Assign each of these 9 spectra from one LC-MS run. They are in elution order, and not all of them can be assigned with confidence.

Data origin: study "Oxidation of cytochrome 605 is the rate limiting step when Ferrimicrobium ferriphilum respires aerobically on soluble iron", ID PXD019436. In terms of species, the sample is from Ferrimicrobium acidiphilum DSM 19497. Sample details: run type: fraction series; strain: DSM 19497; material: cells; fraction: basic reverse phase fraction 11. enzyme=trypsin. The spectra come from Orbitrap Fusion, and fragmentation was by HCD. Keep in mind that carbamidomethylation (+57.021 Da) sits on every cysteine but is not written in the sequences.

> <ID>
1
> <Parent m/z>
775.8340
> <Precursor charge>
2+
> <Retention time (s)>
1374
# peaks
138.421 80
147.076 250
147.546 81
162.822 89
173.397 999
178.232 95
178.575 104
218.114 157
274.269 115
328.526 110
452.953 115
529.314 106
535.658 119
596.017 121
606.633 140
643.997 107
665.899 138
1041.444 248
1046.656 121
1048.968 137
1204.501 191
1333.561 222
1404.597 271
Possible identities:
* DAIDGHTTTEYEAQ, highly likely, 90%
Elemental formula: C64H95N17O28
Precursor error: +0.1 ppm
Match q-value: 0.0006
Peak labels: 147.076 is y1, 218.114 is y2, 1041.444 is b10, 1204.501 is b11, 1333.561 is b12, 1404.597 is b13

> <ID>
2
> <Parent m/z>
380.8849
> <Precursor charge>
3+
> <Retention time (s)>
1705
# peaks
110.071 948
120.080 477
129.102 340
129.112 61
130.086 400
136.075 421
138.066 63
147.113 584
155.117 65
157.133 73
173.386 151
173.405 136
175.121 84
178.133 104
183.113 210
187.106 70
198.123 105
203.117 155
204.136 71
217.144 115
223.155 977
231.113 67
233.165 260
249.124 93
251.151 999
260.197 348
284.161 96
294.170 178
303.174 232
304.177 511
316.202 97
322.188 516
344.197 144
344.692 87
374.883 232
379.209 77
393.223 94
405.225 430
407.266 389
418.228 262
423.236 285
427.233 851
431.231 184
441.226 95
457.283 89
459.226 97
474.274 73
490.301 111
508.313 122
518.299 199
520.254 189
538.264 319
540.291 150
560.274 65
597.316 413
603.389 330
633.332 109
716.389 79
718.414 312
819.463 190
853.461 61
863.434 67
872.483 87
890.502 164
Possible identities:
* HIATD(-18.01)LTFIK, less likely, 35%
* HIATDLT(-18.01)FIK, less likely, 35%
The doubt is over which residue is modified.
Peak labels (first sequence): 110.071 is imm(H), 120.080 is imm(F), 129.102 is y1-H2O, 130.086 is y1-NH3, 147.113 is y1, 203.117 is b4-H2O++, 204.136 is y3++, 223.155 is a2, 231.113 is int(TF-H2O), 249.124 is int(TF), 251.151 is b2, 260.197 is y2, 304.177 is b3-H2O, 322.188 is b3, 374.883 is p-H2O+++, 405.225 is b4-H2O, 407.266 is y3, 423.236 is b4, 441.226 is b8++, 459.226 is int(D(-18.01)LTF), 490.301 is y4-H2O, 508.313 is y4, 520.254 is b5, 603.389 is y5-H2O, 633.332 is b6, 718.414 is y6, 819.463 is y7, 872.483 is y8-H2O, 890.502 is y8

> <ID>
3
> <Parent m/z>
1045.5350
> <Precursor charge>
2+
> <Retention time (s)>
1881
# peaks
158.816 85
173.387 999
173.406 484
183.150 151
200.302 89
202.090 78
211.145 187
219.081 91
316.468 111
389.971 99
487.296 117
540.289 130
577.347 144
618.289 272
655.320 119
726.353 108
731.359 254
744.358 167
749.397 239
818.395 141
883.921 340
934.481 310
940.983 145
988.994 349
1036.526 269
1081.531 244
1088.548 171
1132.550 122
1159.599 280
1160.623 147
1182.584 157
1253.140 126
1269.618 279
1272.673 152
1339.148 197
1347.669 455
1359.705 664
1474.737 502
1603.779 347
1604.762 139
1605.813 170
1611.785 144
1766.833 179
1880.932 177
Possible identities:
* LPLYEN(+0.98)SLAGGSLRPVCDK, almost certain, 99%
Elemental formula: C91H148N24O30S
Precursor error: +1.9 ppm
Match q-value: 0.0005
Peak labels: 183.150 is a2, 211.145 is b2, 487.296 is b4, 618.289 is y5, 731.359 is b6, 818.395 is b7, 883.921 is y16++, 988.994 is y18++, 1036.526 is p-H2O++, 1088.548 is y10, 1159.599 is y11, 1272.673 is y12, 1359.705 is y13, 1474.737 is y14, 1603.779 is y15, 1766.833 is y16

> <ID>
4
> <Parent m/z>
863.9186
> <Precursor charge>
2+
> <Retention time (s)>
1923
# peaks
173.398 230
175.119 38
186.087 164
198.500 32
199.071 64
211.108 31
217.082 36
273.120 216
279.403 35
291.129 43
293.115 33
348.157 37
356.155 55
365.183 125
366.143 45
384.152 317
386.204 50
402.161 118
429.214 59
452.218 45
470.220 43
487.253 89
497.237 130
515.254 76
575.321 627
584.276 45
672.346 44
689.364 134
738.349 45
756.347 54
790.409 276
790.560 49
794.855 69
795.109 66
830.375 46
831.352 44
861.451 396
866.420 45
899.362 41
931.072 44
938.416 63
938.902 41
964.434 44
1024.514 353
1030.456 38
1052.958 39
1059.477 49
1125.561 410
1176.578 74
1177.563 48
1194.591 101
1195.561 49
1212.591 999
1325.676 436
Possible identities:
* ESGQLSTYATNPLW(+31.99)K, highly likely, 90%
Elemental formula: C76H115N19O27
Precursor error: +1.0 ppm
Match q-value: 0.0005
Peak labels: 186.087 is int(GQ), 199.071 is b2-H2O, 217.082 is b2, 273.120 is int(SGQ), 348.157 is y2-NH3, 365.183 is y2, 384.152 is b4-H2O, 386.204 is int(SGQL), 402.161 is b4, 429.214 is int(PLW(+31.99)), 487.253 is a5, 497.237 is b5-H2O, 515.254 is b5, 575.321 is y4, 689.364 is y5, 790.409 is y6, 861.451 is y7, 1024.514 is y8, 1125.561 is y9, 1194.591 is y10-H2O, 1195.561 is y10-NH3, 1212.591 is y10, 1325.676 is y11

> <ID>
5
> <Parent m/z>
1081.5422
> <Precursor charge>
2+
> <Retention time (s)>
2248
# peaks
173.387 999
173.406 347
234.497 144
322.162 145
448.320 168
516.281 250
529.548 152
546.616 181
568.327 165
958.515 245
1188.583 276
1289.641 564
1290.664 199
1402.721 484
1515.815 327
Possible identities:
* NSPYGQILTTQ(+0.98)SGYTLYVR, highly likely, 85%
Elemental formula: C97H148N24O32
Precursor error: +0.3 ppm
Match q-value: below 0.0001
Peak labels: 958.515 is y8, 1188.583 is y10, 1289.641 is y11, 1402.721 is y12, 1515.815 is y13

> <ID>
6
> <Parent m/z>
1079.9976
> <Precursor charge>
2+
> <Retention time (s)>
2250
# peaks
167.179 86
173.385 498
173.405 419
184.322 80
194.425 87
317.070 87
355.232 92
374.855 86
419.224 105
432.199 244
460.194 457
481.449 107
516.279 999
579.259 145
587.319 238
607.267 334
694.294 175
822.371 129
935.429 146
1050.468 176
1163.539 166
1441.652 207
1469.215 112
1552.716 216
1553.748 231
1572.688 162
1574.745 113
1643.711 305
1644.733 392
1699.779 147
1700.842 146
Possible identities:
* AN(-17.03)GPHFSAGLDLYDMAPGSQK, more likely than not, 70%
Peak labels: 419.224 is y4, 432.199 is a5, 460.194 is b5, 516.279 is y5, 587.319 is y6, 607.267 is b6, 694.294 is b7, 822.371 is b16++, 935.429 is b10, 1050.468 is b11, 1163.539 is b12, 1441.652 is b14, 1552.716 is y15, 1572.688 is b15, 1643.711 is b16, 1699.779 is y16

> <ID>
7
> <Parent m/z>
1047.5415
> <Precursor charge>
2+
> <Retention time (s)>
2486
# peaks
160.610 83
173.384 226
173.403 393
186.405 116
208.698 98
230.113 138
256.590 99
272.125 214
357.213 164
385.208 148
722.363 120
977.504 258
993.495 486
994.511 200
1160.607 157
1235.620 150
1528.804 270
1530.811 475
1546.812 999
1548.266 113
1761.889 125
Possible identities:
* GVDLYPTLELP(+15.99)VGETATFR, less likely, 35%
Peak labels: 272.125 is b3, 357.213 is a4, 385.208 is b4, 993.495 is y9, 1235.620 is y11, 1528.804 is y14-H2O, 1546.812 is y14

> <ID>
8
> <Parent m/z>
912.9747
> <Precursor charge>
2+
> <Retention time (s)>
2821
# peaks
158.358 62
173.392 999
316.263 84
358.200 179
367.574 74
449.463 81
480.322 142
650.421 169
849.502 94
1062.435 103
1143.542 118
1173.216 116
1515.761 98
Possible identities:
* LGIPVIAVVDTNCDPEL, about even, 60%
Peak labels: 358.200 is y3, 480.322 is b5, 1062.435 is y9

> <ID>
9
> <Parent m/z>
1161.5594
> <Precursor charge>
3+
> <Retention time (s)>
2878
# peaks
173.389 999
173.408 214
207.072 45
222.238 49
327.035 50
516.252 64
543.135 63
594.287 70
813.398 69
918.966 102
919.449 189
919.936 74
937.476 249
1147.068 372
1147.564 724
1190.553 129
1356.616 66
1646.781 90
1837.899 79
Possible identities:
* EN(+0.98)DLLNLYDVPPYVPNTQDSGSIPFVDFANK, less likely, 30%
* ENDLLN(+0.98)LYDVPPYVPNTQDSGSIPFVDFANK, less likely, 25%
The doubt is over which residue is modified.
Peak labels (first sequence): 594.287 is y5, 813.398 is b7, 937.476 is y8, 1147.068 is y21++, 1147.564 is y21++ M+1, 1190.553 is b10, 1646.781 is b14